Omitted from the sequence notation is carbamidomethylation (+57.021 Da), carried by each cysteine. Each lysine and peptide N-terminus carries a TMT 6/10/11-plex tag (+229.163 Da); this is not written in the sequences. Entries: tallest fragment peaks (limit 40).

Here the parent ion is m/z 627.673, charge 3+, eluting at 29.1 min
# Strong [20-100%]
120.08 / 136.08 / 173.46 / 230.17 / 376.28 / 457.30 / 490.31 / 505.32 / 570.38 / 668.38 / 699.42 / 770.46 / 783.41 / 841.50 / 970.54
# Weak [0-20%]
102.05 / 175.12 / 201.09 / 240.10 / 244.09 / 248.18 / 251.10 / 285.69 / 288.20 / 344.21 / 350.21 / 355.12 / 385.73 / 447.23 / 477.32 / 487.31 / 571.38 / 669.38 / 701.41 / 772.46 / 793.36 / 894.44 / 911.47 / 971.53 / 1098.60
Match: NLIEAAEQDYEK (almost certain)
Modified residues: only the fixed ones
Elemental formula: C77[13C]8H135N17[15N]2O28
Theoretical neutral mass: 1879.9933 Da
Intensity explained: 77%
Cleavages seen: 11 of 11
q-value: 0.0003
Peak labels: 102.05 [imm(E)] | 136.08 [imm(Y)] | 201.09 [int EA] | 230.17 [intact tag] | 244.09 [int QD] | 344.21 [b1] | 376.28 [y1] | 447.23 [y5-H2O 2+] | 457.30 [b2] | 487.31 [y2-H2O] | 505.32 [y2] | 570.38 [b3] | 668.38 [y3] | 699.42 [b4] | 770.46 [b5] | 783.41 [y4] | 841.50 [b6] | 894.44 [y5-NH3] | 911.47 [y5] | 970.54 [b7] | 1098.60 [b8]

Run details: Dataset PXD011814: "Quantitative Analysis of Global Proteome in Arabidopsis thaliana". The material is from Arabidopsis thaliana. Quantitative proteomics of Arabidopsis thaliana seedlings comparing the gr1 mutant with wild type. Samples were TMT 6-plex labelled, pooled and fractionated by high pH reverse-phase HPLC, so each run is one fraction of the mixed sample. The sample: material: seedling. The proteins underwent trypsin digestion. Instrument: Q Exactive (fragmentation by HCD).